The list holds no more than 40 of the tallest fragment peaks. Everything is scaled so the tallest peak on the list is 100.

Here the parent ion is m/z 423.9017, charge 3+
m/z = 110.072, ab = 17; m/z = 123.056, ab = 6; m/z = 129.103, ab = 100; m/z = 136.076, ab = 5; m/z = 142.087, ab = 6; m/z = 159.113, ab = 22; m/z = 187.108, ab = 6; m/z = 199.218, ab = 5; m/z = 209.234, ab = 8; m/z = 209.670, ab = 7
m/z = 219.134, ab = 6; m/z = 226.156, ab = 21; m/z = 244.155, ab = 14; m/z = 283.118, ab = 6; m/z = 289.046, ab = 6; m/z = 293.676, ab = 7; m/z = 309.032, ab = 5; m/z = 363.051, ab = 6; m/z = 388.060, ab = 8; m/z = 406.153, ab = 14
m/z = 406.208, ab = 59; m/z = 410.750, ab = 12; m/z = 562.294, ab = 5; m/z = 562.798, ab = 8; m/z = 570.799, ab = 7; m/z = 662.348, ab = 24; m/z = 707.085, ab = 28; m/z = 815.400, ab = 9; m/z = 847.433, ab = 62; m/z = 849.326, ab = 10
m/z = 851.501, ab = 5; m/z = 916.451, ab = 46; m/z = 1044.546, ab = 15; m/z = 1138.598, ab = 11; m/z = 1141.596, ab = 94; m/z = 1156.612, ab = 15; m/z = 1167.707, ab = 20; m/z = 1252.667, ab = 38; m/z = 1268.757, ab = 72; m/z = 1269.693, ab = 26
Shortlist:
- KPKTSTDRHSL [high]
Modifications: none
Calculated monoisotopic mass: 1268.6837 Da
Error: -0.3 ppm
Share of listed intensity explained: 30%
Protein's organism: Homo sapiens
Neutral mass: 1268.683 Da
Peaks accounted for:
y10 1141.596
y8 916.451
p 1269.693
b2 226.156
H immonium 110.072
y9 1044.546
b10 1138.598
y7 815.400
y2 219.134
y10-H2O++ 562.294

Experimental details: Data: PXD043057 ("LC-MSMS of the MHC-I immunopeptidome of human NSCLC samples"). The sample originates from Homo sapiens. Sample conditions: material: lung tumor tissue; clinical group: non-small cell lung carcinoma; extract: MHC class I immunoprecipitation (W6/32), eluted peptides. Digestion: none; peptides measured without protease treatment. MS/MS acquired on orbitrap.